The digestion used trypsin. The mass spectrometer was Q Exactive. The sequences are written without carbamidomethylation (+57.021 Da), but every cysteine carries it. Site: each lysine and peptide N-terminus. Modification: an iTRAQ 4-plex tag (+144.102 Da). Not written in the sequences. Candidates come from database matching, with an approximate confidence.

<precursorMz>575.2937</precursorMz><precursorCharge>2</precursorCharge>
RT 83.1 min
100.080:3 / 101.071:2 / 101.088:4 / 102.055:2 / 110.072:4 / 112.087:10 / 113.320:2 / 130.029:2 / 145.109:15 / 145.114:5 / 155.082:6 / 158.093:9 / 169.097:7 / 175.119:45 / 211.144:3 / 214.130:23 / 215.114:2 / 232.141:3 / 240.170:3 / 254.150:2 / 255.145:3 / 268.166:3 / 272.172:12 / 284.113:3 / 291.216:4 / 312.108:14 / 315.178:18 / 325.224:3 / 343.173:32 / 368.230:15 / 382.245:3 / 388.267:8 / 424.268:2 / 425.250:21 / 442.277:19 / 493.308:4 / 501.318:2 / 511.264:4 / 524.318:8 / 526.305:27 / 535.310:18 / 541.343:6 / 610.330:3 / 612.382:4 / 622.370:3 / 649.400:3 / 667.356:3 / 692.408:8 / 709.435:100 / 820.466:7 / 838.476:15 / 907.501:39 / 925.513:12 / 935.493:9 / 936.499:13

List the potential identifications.
S(ph)EPAVGPLR - secure, 99%

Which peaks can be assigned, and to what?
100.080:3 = unknown / 101.071:2 = unknown / 101.088:4 = unknown / 102.055:2 = imm. E / 110.072:4 = unknown / 112.087:10 = imm. R-NH3 / 113.320:2 = unknown / 130.029:2 = unknown / 145.109:15 = tag ion / 145.114:5 = unknown / 155.082:6 = internal GP / 158.093:9 = y1-NH3 / 169.097:7 = internal PA / 175.119:45 = y1 / 211.144:3 = internal PL / 214.130:23 = unknown / 215.114:2 = unknown / 232.141:3 = unknown / 240.170:3 = unknown / 254.150:2 = internal VGP / 255.145:3 = unknown / 268.166:3 = internal PAV / 272.172:12 = unknown / 284.113:3 = a1 / 291.216:4 = unknown / 312.108:14 = b1 / 315.178:18 = unknown / 325.224:3 = unknown / 343.173:32 = b2-H3PO4 / 368.230:15 = y3-NH3 / 382.245:3 = unknown / 388.267:8 = unknown / 424.268:2 = y4-H2O / 425.250:21 = y4-NH3 / 442.277:19 = y4 / 493.308:4 = unknown / 501.318:2 = unknown / 511.264:4 = b4-H3PO4 / 524.318:8 = y5-NH3 / 526.305:27 = prec-H3PO4++ / 535.310:18 = unknown / 541.343:6 = y5 / 610.330:3 = b5-H3PO4 / 612.382:4 = y6 / 622.370:3 = unknown / 649.400:3 = unknown / 667.356:3 = b6-H3PO4 / 692.408:8 = y7-NH3 / 709.435:100 = y7 / 820.466:7 = y8-H2O / 838.476:15 = y8 / 907.501:39 = unknown / 925.513:12 = unknown / 935.493:9 = unknown / 936.499:13 = unknown